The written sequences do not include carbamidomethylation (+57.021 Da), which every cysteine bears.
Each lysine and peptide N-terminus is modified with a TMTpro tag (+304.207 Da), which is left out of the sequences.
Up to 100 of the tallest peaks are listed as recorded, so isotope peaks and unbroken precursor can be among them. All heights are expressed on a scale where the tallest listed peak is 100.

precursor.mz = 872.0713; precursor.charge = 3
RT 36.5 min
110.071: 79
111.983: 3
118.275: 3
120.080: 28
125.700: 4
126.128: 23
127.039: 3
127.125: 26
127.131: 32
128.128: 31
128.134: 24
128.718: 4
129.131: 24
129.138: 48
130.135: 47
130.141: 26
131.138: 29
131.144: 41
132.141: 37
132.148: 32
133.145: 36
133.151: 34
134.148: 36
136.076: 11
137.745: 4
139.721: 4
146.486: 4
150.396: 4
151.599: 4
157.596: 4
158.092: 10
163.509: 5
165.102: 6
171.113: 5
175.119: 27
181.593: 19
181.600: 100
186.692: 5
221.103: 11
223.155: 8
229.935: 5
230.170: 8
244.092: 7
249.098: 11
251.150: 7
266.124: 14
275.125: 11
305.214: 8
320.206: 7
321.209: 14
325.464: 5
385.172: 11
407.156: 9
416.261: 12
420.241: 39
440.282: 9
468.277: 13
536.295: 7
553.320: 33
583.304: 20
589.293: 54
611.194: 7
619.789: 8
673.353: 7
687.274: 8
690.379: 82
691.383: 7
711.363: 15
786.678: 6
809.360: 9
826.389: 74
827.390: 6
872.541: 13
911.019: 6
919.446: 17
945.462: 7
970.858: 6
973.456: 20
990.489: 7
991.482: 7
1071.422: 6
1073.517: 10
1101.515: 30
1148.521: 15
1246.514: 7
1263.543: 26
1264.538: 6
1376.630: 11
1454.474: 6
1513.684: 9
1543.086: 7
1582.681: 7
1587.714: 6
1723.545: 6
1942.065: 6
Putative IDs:
* DYQDFQHLDNDNDHHQLR (high)
Molecular formula: C105[13C]7H161N33[15N]2O38
Precursor error: +0.1 ppm
Matched intensity: 74%
Taxon: Mus musculus
Order not fixed by the main ion series: N10-D11, N12-D13, Q16-L17
Marked peaks: [(110.07, "immonium H"), (120.08, "immonium F"), (126.13, "reporter"), (127.13, "reporter"), (127.13, "reporter"), (128.13, "reporter"), (128.13, "reporter"), (129.13, "reporter"), (129.14, "reporter"), (130.14, "reporter"), (130.14, "reporter"), (131.14, "reporter"), (131.14, "reporter"), (132.14, "reporter"), (132.15, "reporter"), (133.15, "reporter"), (133.15, "reporter"), (134.15, "reporter"), (136.08, "immonium Y"), (158.09, "y1-NH3"), (175.12, "y1"), (223.16, "internal HL-CO"), (244.09, "internal QD"), (251.15, "internal HL"), (266.12, "internal QH"), (275.13, "internal HH"), (305.21, "intact tag"), (407.16, "internal YQD"), (416.26, "y3"), (420.24, "b1"), (536.30, "y4-NH3"), (553.32, "y4"), (583.30, "b2"), (619.79, "b7^2"), (673.35, "y5-NH3"), (690.38, "y5"), (691.38, "y5 isotope"), (711.36, "b3"), (809.36, "b4-NH3"), (826.39, "b4"), (827.39, "b4 isotope"), (919.45, "y7"), (945.46, "a5"), (973.46, "b5"), (1073.52, "a6"), (1101.52, "b6"), (1148.52, "y9"), (1246.51, "y10-NH3"), (1263.54, "y10"), (1264.54, "y10 isotope"), (1376.63, "y11"), (1513.68, "y12")]

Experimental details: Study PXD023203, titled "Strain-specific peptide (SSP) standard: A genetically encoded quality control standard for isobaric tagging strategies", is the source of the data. The sample is from Mus musculus. Experimental condition: material: liver; mixed channels: liver from 8 mouse strains (129S1/SvImJ, A/J, C57BL/6J, CAST/EiJ, NOD/ShiLtJ, NZO/HlLtJ, PWK/PhJ, WSB/EiJ). Digestion: trypsin. The mass spectrometer used was Orbitrap Eclipse, with HCD as the fragmentation method.